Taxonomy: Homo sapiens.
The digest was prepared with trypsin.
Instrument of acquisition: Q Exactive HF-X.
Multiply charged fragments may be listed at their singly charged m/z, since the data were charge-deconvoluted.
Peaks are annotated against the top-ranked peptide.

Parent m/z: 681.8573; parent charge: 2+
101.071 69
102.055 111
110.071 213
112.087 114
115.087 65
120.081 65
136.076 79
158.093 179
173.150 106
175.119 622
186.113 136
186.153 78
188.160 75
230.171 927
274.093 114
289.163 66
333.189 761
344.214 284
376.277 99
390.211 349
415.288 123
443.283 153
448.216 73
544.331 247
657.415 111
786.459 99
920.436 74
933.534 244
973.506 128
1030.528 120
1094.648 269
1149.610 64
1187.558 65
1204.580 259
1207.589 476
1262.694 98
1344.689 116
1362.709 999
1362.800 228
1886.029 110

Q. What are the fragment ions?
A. 102.055 imm. E, 112.087 imm. R-NH3, 158.093 y1-NH3, 175.119 y1, 230.171 tag ion, 333.189 y3, 344.214 b1, 415.288 a2, 443.283 b2, 448.216 y4, 544.331 b3, 657.415 b4, 786.459 b5, 920.436 y8, 1030.528 b7, 1362.709 precursor

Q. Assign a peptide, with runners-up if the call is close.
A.
* [+229.1629]-NVTLEEDGTR | 0.99